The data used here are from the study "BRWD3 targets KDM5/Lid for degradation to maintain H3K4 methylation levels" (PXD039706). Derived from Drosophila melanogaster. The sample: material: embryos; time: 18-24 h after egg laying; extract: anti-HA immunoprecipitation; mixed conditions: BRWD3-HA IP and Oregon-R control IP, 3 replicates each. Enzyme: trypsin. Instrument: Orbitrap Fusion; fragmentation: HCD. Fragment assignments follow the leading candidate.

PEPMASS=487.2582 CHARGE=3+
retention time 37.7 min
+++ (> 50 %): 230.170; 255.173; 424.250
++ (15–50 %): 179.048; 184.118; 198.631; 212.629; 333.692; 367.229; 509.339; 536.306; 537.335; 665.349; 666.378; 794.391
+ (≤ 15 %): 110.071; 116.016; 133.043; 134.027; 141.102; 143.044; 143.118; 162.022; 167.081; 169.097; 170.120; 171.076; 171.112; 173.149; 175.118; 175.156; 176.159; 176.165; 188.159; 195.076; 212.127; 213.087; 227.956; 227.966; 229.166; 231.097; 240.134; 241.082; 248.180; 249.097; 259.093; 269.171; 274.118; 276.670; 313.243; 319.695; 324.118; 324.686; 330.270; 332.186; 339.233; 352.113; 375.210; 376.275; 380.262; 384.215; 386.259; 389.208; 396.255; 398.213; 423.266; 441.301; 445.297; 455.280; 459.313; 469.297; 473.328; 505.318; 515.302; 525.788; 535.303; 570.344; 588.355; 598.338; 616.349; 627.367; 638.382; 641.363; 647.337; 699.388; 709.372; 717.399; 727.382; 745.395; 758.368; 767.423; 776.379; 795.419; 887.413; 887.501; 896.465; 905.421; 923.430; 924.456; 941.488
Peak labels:
179.048 → y1
536.306 → y2
665.349 → y3
794.391 → y4
923.430 → y5
367.229 → b1
184.118 → b1^2
424.250 → b2
212.629 → b2^2
537.335 → b3
269.171 → b3^2
666.378 → b4
333.692 → b4^2
795.419 → b5
398.213 → b5^2
924.456 → b6
641.363 → b7^2
647.337 → y3-H2O
776.379 → y4-H2O
905.421 → y5-H2O
324.686 → b4-H2O^2
389.208 → b5-H2O^2
339.233 → a1
396.255 → a2
509.339 → a3
638.382 → a4
767.423 → a5
896.465 → a6
143.118 → int(GL-CO)
171.112 → int(GL)
231.097 → int(EE-CO)
241.082 → int(EE-H2O)
259.093 → int(EE)
598.338 → int(EEK[+229.1629]-H2O)
616.349 → int(EEK[+229.1629])
745.395 → int(EEEK[+229.1629])
110.071 → imm. H
133.043 → imm. C(cam)
230.170 → intact tag
Sequence: [+229.1629]-HGLEEEK[+229.1629]C[+57.0215] (secure, 99%)
Modified residues: a TMT 6/10/11-plex tag on the N-terminus, a TMT 6/10/11-plex tag on K7 and carbamidomethylation on C8; Formula: C56[13C]8H104N14[15N]2O20S; Calculated monoisotopic mass: 1458.7543 Da; Share of listed intensity explained: 70%; Observed mass: 1458.753 Da; Stretches of unproven order: none